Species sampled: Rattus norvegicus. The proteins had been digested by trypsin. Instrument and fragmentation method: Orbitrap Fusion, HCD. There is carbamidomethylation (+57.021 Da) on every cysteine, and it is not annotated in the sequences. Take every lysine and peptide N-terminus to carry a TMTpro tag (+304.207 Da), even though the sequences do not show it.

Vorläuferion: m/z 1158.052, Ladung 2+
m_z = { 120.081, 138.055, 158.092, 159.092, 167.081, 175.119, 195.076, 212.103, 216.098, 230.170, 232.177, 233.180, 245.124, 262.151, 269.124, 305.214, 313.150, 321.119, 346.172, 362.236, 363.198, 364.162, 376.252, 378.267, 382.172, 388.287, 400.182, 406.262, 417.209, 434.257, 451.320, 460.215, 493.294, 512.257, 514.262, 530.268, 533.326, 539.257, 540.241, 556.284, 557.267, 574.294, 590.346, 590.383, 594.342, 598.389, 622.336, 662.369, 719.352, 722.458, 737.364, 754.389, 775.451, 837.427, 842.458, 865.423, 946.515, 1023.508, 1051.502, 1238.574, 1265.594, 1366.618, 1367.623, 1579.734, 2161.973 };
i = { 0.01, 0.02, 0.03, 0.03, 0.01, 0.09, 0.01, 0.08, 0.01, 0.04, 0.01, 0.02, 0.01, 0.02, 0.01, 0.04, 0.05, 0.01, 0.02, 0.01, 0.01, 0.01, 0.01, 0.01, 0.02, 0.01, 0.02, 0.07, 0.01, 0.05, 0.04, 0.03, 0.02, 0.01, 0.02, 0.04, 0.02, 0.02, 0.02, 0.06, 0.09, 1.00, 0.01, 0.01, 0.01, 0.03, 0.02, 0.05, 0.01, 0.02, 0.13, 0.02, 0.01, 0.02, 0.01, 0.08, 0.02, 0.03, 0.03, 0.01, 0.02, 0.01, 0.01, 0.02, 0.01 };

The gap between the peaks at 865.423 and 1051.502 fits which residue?
A residue mass of 186.079, that of tryptophan (W), matches the observed gap of 186.079.

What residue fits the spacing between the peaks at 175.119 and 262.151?
For a gap of 87.032, the match is serine (S), with residue mass 87.032.

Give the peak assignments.
  175.119 y1
  262.151 y2
  363.198 y3
  574.294 y5
  406.262 b1
  493.294 b2
  622.336 b3
  737.364 b4
  865.423 b5
  1051.502 b6
  1366.618 b8
  158.092 y1-NH3
  245.124 y2-NH3
  346.172 y3-NH3
  460.215 y4-NH3
  556.284 y5-H2O
  557.267 y5-NH3
  719.352 b4-H2O
  378.267 a1
  594.342 a3
  837.427 a5
  1023.508 a6
  212.103 int PN
  216.098 int NT
  313.150 int PNT
  400.182 int PNTS
  120.081 imm F
  159.092 imm W
  305.214 whole tag
  1367.623 b8 iso1

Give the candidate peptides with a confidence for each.
  TSEDQWWELFDPNTSR [near certain, 99%]